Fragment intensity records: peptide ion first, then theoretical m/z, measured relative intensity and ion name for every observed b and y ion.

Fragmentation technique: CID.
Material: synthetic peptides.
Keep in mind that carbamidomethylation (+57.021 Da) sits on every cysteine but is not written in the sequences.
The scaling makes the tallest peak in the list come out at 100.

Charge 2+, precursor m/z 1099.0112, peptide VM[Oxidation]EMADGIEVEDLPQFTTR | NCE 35
377.214 2 y3
524.283 4 y4
578.231 2 b5
652.341 3 y5
693.258 5 b6
749.394 100 y6
750.280 29 b7
845.918 1 y15^2+
862.478 29 y7
863.364 26 b8
975.959 2 y17^2+
977.505 16 y8
992.406 14 b9
1049.477 1 y18^2+
1106.548 17 y9
1205.616 18 y10
1220.517 9 b11
1334.659 41 y11
1335.544 32 b12
1447.743 3 y12
1448.628 34 b13
1504.764 12 y13
1619.791 8 y14
1673.740 2 b15
1690.828 2 y15
1820.808 4 b16
1821.869 3 y16
1921.856 2 b17

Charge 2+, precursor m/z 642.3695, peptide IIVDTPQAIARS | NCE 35
227.175 12 b2
262.151 4 y2
326.244 6 b3
333.188 11 y3
371.714 2 y7^2+
422.238 4 y8^2+
441.271 5 b4
446.272 6 y4
479.751 4 y9^2+
517.309 6 y5
529.285 13 y10^2+
542.318 13 b5
585.828 8 y11^2+
589.848 100 b11^2+
742.421 27 y7
767.430 2 b7
838.467 4 b8
843.468 10 y8
951.551 13 b9
958.495 25 y9
1022.588 12 b10
1057.564 35 y10

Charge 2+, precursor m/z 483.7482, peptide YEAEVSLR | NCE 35
288.203 2 y2
293.113 45 b2
364.150 9 b3
375.235 13 y3
474.303 20 y4
493.193 4 b4
592.261 6 b5
603.346 14 y5
674.383 100 y6
803.426 4 y7

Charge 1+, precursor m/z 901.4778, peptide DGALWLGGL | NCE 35
357.177 4 b4
359.229 1 y4
543.256 36 b5
545.308 23 y5
656.340 100 b6
658.392 8 y6
713.362 38 b7
729.429 5 y7
770.383 42 b8
786.451 9 y8

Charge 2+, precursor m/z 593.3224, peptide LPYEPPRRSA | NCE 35
211.144 5 b2
293.675 6 y5^2+
333.188 17 y3
342.201 99 y6^2+
374.207 6 b3
406.722 7 y7^2+
427.232 1 b7^2+
488.254 9 y8^2+
489.289 3 y4
503.250 63 b4
505.283 14 b8^2+
536.780 37 y9^2+
548.799 15 b9^2+
586.342 2 y5
683.395 100 y6
812.437 2 y7
853.457 2 b7
975.501 3 y8

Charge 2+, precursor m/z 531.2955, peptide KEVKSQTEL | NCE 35
243.158 26 b4^2+
258.145 7 b2
261.145 4 y2
353.193 5 y6^2+
357.213 32 b3
362.192 14 y3
401.227 19 b7^2+
402.727 3 y7^2+
465.748 100 b8^2+
467.248 28 y8^2+
485.308 34 b4
490.251 7 y4
572.340 4 b5
577.283 9 y5
700.399 16 b6
705.378 24 y6
801.446 23 b7
804.446 67 y7
930.489 7 b8
933.489 91 y8

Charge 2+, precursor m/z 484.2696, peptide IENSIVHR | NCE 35
175.119 14 y1
243.134 37 b2
306.185 2 y5^2+
312.178 32 y2
357.177 10 b3
363.206 64 y6^2+
411.246 73 y3
427.728 32 y7^2+
444.209 13 b4
524.330 27 y4
557.293 8 b5
611.362 29 y5
656.361 3 b6
725.405 100 y6
793.420 14 b7
854.448 11 y7

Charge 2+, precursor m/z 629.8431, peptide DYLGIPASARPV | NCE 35
215.139 3 y2
279.098 2 b2
349.203 1 y7^2+
371.240 3 y3
392.182 3 b3
442.277 2 y4
449.203 11 b4
490.798 5 y10^2+
522.777 2 b10^2+
529.309 2 y5
562.287 66 b5
571.304 6 b11^2+
572.330 8 y11^2+
600.346 1 y6
697.399 100 y7
730.377 1 b7
810.483 2 y8
817.409 1 b8
867.505 9 y9
888.446 2 b9
1044.547 8 b10

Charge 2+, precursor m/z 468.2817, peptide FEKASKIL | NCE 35
230.660 2 y4^2+
245.186 19 y2
277.118 33 b2
330.226 28 y6^2+
346.192 6 b6^2+
373.281 4 y3
394.747 7 y7^2+
402.734 100 b7^2+
405.213 8 b3
460.313 11 y4
476.250 10 b4
531.350 26 y5
563.282 7 b5
659.445 51 y6
691.377 38 b6
788.488 3 y7
804.461 18 b7

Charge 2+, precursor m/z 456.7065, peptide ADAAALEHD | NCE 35
134.045 2 y1
187.071 17 b2
258.108 26 b3
271.104 10 y2
292.637 1 y5^2+
328.156 4 y6^2+
329.146 35 b4
363.674 19 y7^2+
390.188 16 b8^2+
400.183 82 b5
421.188 12 y8^2+
513.267 98 b6
584.267 100 y5
642.309 7 b7
655.305 33 y6
726.342 44 y7
779.368 7 b8
841.369 2 y8

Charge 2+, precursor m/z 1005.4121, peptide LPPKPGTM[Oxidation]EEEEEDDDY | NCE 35
436.292 7 b4
527.162 1 y4
656.205 4 y5
677.813 3 b12^2+
691.414 1 b7
742.335 7 b13^2+
785.247 4 y6
799.848 31 b14^2+
838.449 4 b8
857.362 46 b15^2+
900.344 24 y15^2+
914.290 4 y7
914.875 100 b16^2+
948.870 91 y16^2+
967.492 7 b9
1043.332 3 y8
1096.534 11 b10
1172.375 1 y9
1225.577 15 b11
1319.410 1 y10
1354.620 15 b12
1420.458 1 y11
1483.662 8 b13
1574.532 30 y13
1598.689 1 b14
1799.680 22 y15

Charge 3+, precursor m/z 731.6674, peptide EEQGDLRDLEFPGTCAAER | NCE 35
259.092 1 b2
303.637 2 y5^2+
304.162 5 y2
375.199 3 y3
387.151 2 b3
414.696 2 b7^2+
431.198 100 y8^2+
444.173 4 b4
446.236 5 y4
472.209 4 b8^2+
504.732 54 y9^2+
528.751 1 b9^2+
569.253 6 y10^2+
593.273 18 b10^2+
606.266 7 y5
666.807 58 b11^2+
683.309 3 y12^2+
707.314 3 y6
715.333 22 b12^2+
764.336 20 y7
794.368 7 b14^2+
817.901 5 y14^2+
861.388 87 y8
874.383 5 b15^2+
875.415 4 y15^2+
903.926 10 y16^2+
909.902 8 b16^2+
967.955 12 y17^2+
1008.457 10 y9
1009.942 7 b18^2+
1032.476 2 y18^2+
1056.496 2 b9
1137.499 2 y10
1185.538 8 b10
1332.607 15 b11
1365.610 1 y12